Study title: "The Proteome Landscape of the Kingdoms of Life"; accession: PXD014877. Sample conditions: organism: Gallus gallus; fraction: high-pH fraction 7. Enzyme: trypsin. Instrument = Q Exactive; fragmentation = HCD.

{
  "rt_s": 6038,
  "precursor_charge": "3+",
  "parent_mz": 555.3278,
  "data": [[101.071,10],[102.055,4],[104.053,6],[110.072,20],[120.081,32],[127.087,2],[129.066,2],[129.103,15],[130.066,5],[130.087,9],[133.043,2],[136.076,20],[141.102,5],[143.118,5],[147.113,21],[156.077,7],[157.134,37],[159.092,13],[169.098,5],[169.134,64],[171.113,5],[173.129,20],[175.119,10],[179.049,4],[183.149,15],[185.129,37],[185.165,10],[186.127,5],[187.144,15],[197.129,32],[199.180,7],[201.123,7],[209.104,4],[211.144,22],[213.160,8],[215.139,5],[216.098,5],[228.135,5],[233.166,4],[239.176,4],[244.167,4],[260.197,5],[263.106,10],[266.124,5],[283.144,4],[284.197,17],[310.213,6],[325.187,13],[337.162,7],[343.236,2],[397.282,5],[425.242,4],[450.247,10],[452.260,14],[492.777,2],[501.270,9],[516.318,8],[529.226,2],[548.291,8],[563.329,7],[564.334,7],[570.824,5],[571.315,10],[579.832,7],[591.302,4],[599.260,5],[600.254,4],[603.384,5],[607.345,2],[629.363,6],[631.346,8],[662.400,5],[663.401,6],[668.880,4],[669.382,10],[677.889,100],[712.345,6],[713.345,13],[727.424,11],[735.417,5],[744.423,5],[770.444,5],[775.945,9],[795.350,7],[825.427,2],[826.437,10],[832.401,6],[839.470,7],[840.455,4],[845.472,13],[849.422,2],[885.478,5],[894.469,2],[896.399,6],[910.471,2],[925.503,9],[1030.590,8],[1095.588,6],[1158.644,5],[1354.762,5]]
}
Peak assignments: 147.113 -> y1 | 260.197 -> y2 | 516.318 -> y4 | 631.346 -> y5 | 744.423 -> y6 | 845.472 -> y7 | 1030.590 -> y8 | 1158.644 -> y9 | 579.832 -> y9^2 | 629.363 -> y10^2 | 1354.762 -> y11 | 677.889 -> y11^2 | 452.260 -> y11^3 | 727.424 -> y12^2 | 775.945 -> y13^2 | 211.144 -> b2 | 310.213 -> b3 | 129.103 -> y1-H2O | 130.087 -> y1-NH3 | 570.824 -> y9-H2O^2 | 571.315 -> y9-NH3^2 | 668.880 -> y11-H2O^2 | 669.382 -> y11-NH3^2 | 183.149 -> a2 | 325.187 -> int(PVQ) | 101.071 -> Q immonium
Peptide call: IPVPVQK[+57.0215]TIDQQIK (0.90)
Mods: carbamidomethylation on K7
Elemental formula: C75H130N20O22
Precursor error: -3.2 ppm
Intensity explained: 35%
Bond coverage: 12 of 13
From protein: Pre-mRNA-splicing factor 38B (PRPF38B, E1BVP9)
Position in protein: 224-237
Observed mass: 1662.962 Da